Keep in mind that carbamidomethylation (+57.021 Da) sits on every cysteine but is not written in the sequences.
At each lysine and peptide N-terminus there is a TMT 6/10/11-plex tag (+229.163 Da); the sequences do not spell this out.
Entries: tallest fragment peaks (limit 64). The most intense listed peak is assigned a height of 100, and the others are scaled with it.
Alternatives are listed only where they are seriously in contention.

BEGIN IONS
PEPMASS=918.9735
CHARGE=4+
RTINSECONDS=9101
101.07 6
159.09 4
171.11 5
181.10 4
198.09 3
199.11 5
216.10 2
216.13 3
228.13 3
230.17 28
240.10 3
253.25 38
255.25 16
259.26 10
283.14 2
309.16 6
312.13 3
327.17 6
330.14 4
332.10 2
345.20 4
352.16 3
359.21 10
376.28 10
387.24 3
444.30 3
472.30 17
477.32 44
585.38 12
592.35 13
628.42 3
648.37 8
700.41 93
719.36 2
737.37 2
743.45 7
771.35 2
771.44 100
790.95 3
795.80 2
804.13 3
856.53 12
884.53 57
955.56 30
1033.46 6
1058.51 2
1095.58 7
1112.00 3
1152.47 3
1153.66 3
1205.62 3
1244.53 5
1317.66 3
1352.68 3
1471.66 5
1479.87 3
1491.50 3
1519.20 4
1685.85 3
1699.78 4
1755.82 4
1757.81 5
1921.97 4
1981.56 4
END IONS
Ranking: {"ELIDAIAPTQCGNLNLPDRPCPTGTFN(deam)TK": "strong"}
Mods: deamidation on N27 | Chemical formula: C153[13C]8H260N40[15N]2O51S2 | Theoretical neutral mass: 3671.8693 Da | Explained intensity: 72% | Backbone bonds with an ion: 13 of 28 | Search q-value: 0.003 | Protein: Uncharacterized protein (MGAL_10B025067, A0A8B6BE56) | Residues: 98-126 | Neutral mass: 3671.865 Da | Residues whose order the peaks leave open: P8-T9, Q10-R19, P20-C21, P22-F26
Fragment matches: 771.44 (b5); 700.41 (b4); 884.53 (b6); 477.32 (y2); 955.56 (b7); 230.17 (whole tag); 472.30 (b2); 592.35 (y3); 856.53 (a6); 585.38 (b3); 359.21 (b1); 376.28 (y1); 743.45 (a5); 1095.58 (y8); 101.07 (imm. Q); 309.16 (int(PTQ-H2O)); 327.17 (int(PTQ)); 199.11 (int(PT)); 171.11 (int(PT-CO)); 181.10 (int(PT-H2O)); 444.30 (a2); 1153.66 (b9); 1352.68 (y10); 228.13 (int(NL)); 332.10 (int(CGN))

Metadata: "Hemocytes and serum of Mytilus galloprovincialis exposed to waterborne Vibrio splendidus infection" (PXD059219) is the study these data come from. The sample comes from Mytilus galloprovincialis. The digestion used trypsin. What were the spectra measured on? LTQ Orbitrap Elite.